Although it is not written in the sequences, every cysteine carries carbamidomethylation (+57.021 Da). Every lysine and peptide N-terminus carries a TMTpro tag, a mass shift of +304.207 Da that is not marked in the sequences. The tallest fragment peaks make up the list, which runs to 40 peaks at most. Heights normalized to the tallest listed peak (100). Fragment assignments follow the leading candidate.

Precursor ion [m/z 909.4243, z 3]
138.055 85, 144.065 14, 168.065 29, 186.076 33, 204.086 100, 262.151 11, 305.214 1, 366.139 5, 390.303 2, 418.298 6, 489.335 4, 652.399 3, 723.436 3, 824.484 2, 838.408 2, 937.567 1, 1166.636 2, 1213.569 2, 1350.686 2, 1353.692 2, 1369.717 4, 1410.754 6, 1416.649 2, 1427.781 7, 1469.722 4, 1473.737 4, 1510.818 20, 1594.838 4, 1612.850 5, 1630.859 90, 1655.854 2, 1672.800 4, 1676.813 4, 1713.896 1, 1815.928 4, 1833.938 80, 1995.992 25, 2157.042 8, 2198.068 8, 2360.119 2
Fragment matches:
204.086: ox HexNAc
1630.859: Y1
138.055: ox HexNAc fragment
1833.938: Y2
186.076: ox HexNAc-H2O
168.065: ox HexNAc-2H2O
1995.992: Y3
144.065: ox HexNAc fragment
262.151: y2
1427.781: Y0
418.298: b1
366.139: ox HexHexNAc
489.335: b2
652.399: b3
723.436: b4
824.484: b5
1166.636: b8
390.303: a1
305.214: whole tag
937.567: b6
Best match: LAYATIN(HexNAc4Hex3)DSR [0.90]
Mods: an N-glycan of composition HexNAc4Hex3 on N7
Molecular formula: C106[13C]7H185N19[15N]2O55
Share of listed intensity explained: 85%
Cleavages seen: 7 of 9
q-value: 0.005
Protein match: A-type potassium channel modulatory protein DPP6 (Dpp6, P46101)
Location: 307-316
Taxon: Rattus norvegicus

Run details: Organism: Rattus norvegicus. The proteins underwent trypsin digestion. Instrument of acquisition: Q Exactive HF.